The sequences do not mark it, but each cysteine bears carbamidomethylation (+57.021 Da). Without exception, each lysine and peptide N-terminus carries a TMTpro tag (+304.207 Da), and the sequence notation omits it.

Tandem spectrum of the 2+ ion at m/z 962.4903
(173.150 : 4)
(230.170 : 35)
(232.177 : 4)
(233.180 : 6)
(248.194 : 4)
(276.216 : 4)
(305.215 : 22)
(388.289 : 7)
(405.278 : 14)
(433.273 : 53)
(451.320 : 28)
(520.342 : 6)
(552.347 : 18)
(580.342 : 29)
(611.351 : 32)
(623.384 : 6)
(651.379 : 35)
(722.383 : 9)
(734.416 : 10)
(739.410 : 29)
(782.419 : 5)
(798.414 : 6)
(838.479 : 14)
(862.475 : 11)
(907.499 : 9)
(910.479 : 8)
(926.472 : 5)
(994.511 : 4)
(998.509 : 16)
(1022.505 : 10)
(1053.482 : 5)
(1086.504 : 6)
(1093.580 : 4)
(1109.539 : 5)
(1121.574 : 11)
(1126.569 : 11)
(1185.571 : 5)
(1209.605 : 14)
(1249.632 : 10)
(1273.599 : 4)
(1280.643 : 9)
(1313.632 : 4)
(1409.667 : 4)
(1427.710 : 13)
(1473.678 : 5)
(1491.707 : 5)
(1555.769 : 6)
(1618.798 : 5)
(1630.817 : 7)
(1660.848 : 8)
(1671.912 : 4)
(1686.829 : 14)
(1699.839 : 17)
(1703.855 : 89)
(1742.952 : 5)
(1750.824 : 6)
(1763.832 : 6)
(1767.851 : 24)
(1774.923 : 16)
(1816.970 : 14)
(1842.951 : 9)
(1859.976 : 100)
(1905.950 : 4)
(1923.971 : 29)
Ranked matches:
* QFAM[Oxidation]QCVQCK (very strong, 99%)
Mods: oxidation on M4
Calculated mass: 1922.9662 Da
Mass error: -0.1 ppm
Matched intensity: 52%
Backbone bonds with an ion: 9 of 9
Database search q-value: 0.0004
Protein: Four and a half LIM domains protein 2 (FHL2, A0A9F2R1F9)
Protein positions: 157-166
Organism: Python bivittatus
Precursor neutral mass: 1922.966 Da
Order taken from the database: none
Matched peaks:
305.215 → intact tag
405.278 → a1
433.273 → b1
451.320 → y1
552.347 → a2
580.342 → b2
611.351 → y2
623.384 → a3
651.379 → b3
722.383 → y3-NH3
734.416 → b4-CH4SO
739.410 → y3
798.414 → b4
838.479 → y4
862.475 → b5-CH4SO
926.472 → b5
998.509 → y5
1022.505 → b6-CH4SO
1086.504 → b6
1109.539 → y6-NH3
1121.574 → b7-CH4SO
1126.569 → y6
1185.571 → b7
1209.605 → y7-CH4SO
1249.632 → b8-CH4SO
1273.599 → y7
1280.643 → y8-CH4SO
1313.632 → b8
1409.667 → b9-CH4SO
1427.710 → y9-CH4SO
1491.707 → y9
1923.971 → precursor

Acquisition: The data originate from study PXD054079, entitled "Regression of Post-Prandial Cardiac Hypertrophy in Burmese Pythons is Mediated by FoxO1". Organism: Python bivittatus. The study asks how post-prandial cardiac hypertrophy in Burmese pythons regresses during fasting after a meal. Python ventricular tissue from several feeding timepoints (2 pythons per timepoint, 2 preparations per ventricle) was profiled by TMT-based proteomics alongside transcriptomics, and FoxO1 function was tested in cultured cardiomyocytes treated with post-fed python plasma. Sample conditions: material: heart ventricle tissue; mixed: pooled feeding timepoints (TMT multiplex). Peptides were produced with trypsin as the protease. Acquisition was done on Q Exactive HF-X. Processing: isotope clusters collapsed and converted to charge 1; other peaks left as measured.